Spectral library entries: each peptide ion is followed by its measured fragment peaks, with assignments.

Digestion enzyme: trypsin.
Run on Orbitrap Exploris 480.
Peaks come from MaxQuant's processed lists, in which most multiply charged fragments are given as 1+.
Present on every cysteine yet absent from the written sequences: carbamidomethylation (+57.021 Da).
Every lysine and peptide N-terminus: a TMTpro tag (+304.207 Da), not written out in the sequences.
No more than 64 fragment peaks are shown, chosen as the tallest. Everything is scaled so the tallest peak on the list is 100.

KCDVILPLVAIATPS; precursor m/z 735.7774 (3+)
111.044 9
113.059 5
116.416 4
155.070 20
159.091 6
176.854 4
177.112 7
185.128 5 int AI
203.102 34 y2
211.143 13 int LP
227.080 56
243.122 7
287.148 4
288.683 4
348.845 4
365.656 4
370.651 4
428.277 4
505.771 5
506.790 15 b3^2
517.986 5
556.326 14 b4^2
598.869 7
623.348 7
718.435 11
737.386 4
924.931 5
1224.726 41 b5
1337.809 100 b6
1547.945 53 b8
1647.014 12 b9
2242.802 5
Assignment confidence: secure, 99%

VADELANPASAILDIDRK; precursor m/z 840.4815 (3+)
110.071 20
120.080 10
121.757 6
136.075 9
141.102 9 int PA-CO
142.491 5
152.719 6
154.982 5
156.590 5
159.091 11
169.097 8 int PA
227.073 20
227.083 59
230.169 27
248.202 6
304.213 8 y2^2
305.212 9 whole tag
404.281 21 b1
418.871 6
451.319 28 y1
475.320 8 b2
590.346 31 b3
647.858 11
651.375 6
719.387 27 b4
751.944 7 y11^2
822.502 7
832.469 30 b5
835.535 19 y4
903.508 11 b6
935.499 7
1017.552 16 b7
1063.638 7 y6
1174.155 8
1174.643 16
1180.653 8
1373.594 6
1502.881 57 y11
1687.970 11 y13
2364.297 100
Assignment confidence: secure, 99%

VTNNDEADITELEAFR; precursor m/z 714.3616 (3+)
110.071 21
113.582 7
117.281 6
120.081 48 F immonium
122.898 6
136.076 30
144.029 7
155.070 8
163.055 7
175.119 22 y1
197.128 12
201.123 27 int DI-CO
226.572 8
227.080 100
229.118 12 int DI
300.887 7
305.160 9 y2-NH3
305.214 25 whole tag
338.236 31
393.224 12 y3
399.119 19
404.283 78 b1
429.238 15
451.319 15
463.214 10
487.320 7 b2-H2O
505.329 19 b2
522.267 9 y4
522.356 9
533.327 14
596.297 8
619.373 44 b3
620.756 7
635.352 18 y5
764.392 24 y6
774.542 8
809.742 9
848.443 23 b5
865.441 80 y7
1032.989 8
1085.580 23
1093.549 26 y9
1147.548 8
1163.551 18 b8
1356.804 8
2067.668 8
Assignment confidence: secure, 99%